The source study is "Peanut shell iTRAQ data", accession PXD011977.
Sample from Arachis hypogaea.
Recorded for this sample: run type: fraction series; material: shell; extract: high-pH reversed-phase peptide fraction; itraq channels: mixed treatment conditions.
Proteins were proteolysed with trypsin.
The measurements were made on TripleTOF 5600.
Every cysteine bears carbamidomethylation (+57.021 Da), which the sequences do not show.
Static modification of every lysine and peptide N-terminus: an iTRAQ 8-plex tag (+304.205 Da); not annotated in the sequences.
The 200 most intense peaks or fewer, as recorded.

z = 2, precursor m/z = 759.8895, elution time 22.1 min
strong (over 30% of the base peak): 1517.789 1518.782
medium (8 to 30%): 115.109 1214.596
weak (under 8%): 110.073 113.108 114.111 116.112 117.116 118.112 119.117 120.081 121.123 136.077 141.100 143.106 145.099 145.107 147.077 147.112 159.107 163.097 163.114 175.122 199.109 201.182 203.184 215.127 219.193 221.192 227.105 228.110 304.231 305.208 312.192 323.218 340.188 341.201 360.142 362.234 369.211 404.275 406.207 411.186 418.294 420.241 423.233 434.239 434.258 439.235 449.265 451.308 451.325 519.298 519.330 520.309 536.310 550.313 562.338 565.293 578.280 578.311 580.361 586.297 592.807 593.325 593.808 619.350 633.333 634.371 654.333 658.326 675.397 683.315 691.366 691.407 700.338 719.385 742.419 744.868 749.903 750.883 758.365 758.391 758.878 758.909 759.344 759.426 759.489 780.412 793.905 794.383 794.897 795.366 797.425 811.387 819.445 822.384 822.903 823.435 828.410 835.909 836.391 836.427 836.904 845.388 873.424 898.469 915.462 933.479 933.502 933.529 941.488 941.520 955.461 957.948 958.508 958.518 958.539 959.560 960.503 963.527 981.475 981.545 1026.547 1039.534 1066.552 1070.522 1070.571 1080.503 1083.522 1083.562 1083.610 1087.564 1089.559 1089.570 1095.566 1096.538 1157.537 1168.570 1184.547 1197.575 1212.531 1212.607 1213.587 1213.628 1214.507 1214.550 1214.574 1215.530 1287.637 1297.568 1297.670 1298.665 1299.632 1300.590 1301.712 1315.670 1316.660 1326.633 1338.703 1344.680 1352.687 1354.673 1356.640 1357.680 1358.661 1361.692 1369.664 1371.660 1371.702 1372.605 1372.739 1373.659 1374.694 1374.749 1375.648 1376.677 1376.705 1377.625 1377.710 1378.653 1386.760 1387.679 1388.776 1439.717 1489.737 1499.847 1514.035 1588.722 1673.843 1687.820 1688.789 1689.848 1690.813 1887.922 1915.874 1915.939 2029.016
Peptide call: GSELQNYFTR
Confidence: highly likely, 90%
Next best: -
Elemental formula: C60[13C]7H103N18[15N]O21; Precursor error: -9.0 ppm; Intensity explained: 25%; Species: Arachis hypogaea; Order not fixed by the main ion series: F8-T9
Peak annotations: 175.122 = y1, 423.233 = y3, 586.297 = y4, 700.338 = y5, 828.410 = y6, 941.488 = y7, 1070.522 = y8, 1157.537 = y9, 362.234 = b1, 449.265 = b2, 578.311 = b3, 819.445 = b5, 933.502 = b6, 1096.538 = b7, 1344.680 = b9, 406.207 = y3-NH3, 683.315 = y5-NH3, 811.387 = y6-NH3, 1326.633 = b9-H2O, 550.313 = a3, 750.883 = precursor-H2O^2+, 1518.782 = precursor, 136.077 = imm Y, 113.108 = tag reporter, 114.111 = tag reporter, 115.109 = tag reporter, 116.112 = tag reporter, 117.116 = tag reporter, 118.112 = tag reporter, 119.117 = tag reporter